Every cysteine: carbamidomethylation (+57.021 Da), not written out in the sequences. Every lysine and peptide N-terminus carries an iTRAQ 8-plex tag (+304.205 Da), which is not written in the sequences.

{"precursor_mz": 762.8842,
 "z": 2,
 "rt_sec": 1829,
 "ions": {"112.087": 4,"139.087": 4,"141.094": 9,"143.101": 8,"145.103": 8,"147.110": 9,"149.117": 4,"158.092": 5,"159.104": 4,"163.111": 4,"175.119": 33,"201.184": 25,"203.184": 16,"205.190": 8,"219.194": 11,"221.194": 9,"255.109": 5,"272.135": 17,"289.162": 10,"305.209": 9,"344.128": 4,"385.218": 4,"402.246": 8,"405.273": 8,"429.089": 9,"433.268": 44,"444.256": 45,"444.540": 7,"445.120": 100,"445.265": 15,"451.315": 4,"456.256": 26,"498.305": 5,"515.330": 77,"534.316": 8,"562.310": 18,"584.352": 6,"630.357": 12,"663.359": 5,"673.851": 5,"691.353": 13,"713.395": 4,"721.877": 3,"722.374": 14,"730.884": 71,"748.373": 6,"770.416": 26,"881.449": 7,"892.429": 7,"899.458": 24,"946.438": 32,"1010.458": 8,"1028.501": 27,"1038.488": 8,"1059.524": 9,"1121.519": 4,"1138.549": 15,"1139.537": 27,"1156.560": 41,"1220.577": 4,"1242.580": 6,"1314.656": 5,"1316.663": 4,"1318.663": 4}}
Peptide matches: {"QEEGM[Oxidation]DLINR": "99%"}
Calculated mass: 1523.7557 Da
Precursor error: -1.2 ppm
Intensity explained: 50%
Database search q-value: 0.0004
Measured neutral mass: 1523.754 Da
Peak annotations: {"175.119": "y1 +R", "289.162": "y2 +N", "402.246": "y3 +I", "515.330": "y4 +L", "630.357": "y5 +D", "433.268": "b1 +Q", "562.310": "b2 +E", "691.353": "b3 +E", "748.373": "b4 +G", "1010.458": "b6 +M[Oxidation]D", "158.092": "y1-NH3", "272.135": "y2-NH3", "385.218": "y3-NH3", "498.305": "y4-NH3", "713.395": "y6-CH4SO", "770.416": "y7-CH4SO", "899.458": "y8-CH4SO", "946.438": "y8-NH3", "1028.501": "y9-CH4SO", "1059.524": "b7-CH4SO", "405.273": "a1", "534.316": "a2", "663.359": "a3", "730.884": "precursor-CH4SO++", "112.087": "immonium R-NH3", "305.209": "whole tag"}

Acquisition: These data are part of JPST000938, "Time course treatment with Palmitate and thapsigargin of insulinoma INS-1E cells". Sample from Rattus rattus. The sample: material: INS-1E insulinoma cells; strain: INS-1E. Proteins were subjected to digestion with trypsin. The peptide ions were fragmented by HCD; the mass spectrometer was LTQ Orbitrap Velos.